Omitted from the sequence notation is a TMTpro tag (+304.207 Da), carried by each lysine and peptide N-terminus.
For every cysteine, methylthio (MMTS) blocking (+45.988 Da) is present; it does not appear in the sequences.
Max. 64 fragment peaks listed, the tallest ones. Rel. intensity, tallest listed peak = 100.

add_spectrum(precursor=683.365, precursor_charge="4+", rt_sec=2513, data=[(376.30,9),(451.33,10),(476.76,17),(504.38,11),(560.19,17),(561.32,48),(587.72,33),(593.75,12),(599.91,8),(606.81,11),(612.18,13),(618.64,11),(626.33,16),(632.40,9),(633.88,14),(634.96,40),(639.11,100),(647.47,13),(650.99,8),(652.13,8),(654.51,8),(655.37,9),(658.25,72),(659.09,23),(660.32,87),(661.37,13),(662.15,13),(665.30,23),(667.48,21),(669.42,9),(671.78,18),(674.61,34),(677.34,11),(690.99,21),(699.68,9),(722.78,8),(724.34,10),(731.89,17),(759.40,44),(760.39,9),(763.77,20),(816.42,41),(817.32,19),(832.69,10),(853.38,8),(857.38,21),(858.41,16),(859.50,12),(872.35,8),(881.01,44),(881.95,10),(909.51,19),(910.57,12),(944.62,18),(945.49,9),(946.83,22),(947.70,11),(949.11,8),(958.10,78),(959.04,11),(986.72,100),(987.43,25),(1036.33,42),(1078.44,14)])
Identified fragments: b1 (376.30) | b2 (504.38) | b3 (561.32) | y15³⁺ (587.72) | y11²⁺ (634.96) | y17³⁺ (639.11) | y18³⁺ or b11-H2O²⁺ (658.25) | b4 (660.32) | b4+i (661.37) | b11²⁺ (667.48) | y12²⁺ (699.68) | y7 (724.34) | b12²⁺ (731.89) | b5 (759.40) | b5+i (760.39) | y13²⁺ or b19³⁺ (763.77) | b6 (816.42) | b6+i (817.32) | y14²⁺ (832.69) | y15²⁺ (881.01) | y16²⁺ (909.51) | y17-H2O²⁺ (949.11) | y17²⁺ (958.10) | y18²⁺ (986.72) | y19²⁺ (1036.33)
Putative peptide: AQGVVGPGPHEEQRPYPQGLPGR
P(correct): 99%
Calculated monoisotopic mass: 2729.4322 Da; Bond coverage: 12 of 22; Protein: Protein bassoon (BSN, Q9UPA5); Order taken from the database: H10-E11, Q13-Y16, P17-R23

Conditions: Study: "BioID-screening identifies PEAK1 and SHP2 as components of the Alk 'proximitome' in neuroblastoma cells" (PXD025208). Species of origin: Homo sapiens. Sample conditions: strain: neuroblastoma cell line expressing inducible ALK-BirA*; material: cells; extract: streptavidin pull-down of biotinylated proteins. Enzyme: trypsin. The spectra come from Orbitrap Fusion Lumos, and fragmentation was by CID. Low-resolution MS/MS; allow 0.5 m/z on fragment masses.